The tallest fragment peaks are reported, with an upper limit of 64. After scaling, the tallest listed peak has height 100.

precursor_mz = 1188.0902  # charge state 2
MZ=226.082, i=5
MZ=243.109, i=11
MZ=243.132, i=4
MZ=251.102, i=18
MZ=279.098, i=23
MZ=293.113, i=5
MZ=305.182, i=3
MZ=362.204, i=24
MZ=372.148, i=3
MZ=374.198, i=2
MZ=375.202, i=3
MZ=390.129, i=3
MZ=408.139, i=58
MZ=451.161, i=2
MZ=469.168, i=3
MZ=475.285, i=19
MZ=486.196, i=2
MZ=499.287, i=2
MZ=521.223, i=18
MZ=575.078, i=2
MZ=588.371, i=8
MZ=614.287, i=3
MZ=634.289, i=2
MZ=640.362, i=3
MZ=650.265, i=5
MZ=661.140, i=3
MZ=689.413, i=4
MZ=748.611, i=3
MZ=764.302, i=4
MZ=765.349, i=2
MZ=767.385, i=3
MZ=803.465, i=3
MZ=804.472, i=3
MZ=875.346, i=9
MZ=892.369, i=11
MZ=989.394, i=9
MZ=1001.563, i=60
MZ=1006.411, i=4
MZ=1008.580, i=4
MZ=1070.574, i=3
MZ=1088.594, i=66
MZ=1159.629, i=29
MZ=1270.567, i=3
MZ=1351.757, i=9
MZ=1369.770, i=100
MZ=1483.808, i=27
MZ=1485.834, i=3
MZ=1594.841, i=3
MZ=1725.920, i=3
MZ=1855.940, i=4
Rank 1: DYEIENQNPLASPTNTLLGSAK, probability 0.99
PTMs: none
Elemental formula: C102H163N27O38
Precursor error: +0.3 ppm
Matched intensity: 91%
Cleavages seen: 16 of 21
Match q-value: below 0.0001
Species: Mus musculus
Neutral mass: 2374.166 Da
Residues the ladder does not order: D1-Y2, P9-L10, P13-T14, S20-K22
Peak annotations: 305.18 y_3 | 362.20 y_4 | 475.29 y_5 | 588.37 y_6 | 689.41 y_7 | 803.47 y_8 | 1001.56 y_10 | 1088.59 y_11 | 1159.63 y_12 | 1369.77 y_14 | 1483.81 y_15 | 1725.92 y_17 | 279.10 b_2 | 408.14 b_3 | 521.22 b_4 | 650.27 b_5 | 764.30 b_6 | 892.37 b_7 | 1006.41 b_8 | 1070.57 y_11-H2O | 1351.76 y_14-H2O | 1594.84 y_16-NH3 | 390.13 b_3-H2O | 875.35 b_7-NH3 | 989.39 b_8-NH3 | 1270.57 b_11-NH3 | 251.10 a_2 | 243.11 NQ internal | 243.13 EI internal | 293.11 YE internal | 486.20 ENQN internal | 640.36 PTNTLL internal

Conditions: The sample was taken from Mus musculus. The study asks how Anks3 mediates cilia-dependent polycystin signaling in the kidney. Anks3 was immunoprecipitated from primary kidney cell cultures of an inducible Pkd1 conditional mouse line, with (Pkd1 knockout) or without (wild type) in vitro doxycycline induction, three mice each. The Anks3 interactors and phosphorylation changes were compared by label-free proteomics. Sample conditions: strain: Pkd1 flox/flox; Pax8rtTA; TetOCre; material: primary kidney cell culture; extract: anti-Anks3 immunoprecipitate, 75 kDa gel band. Digestion: trypsin. Recorded on Q Exactive Plus.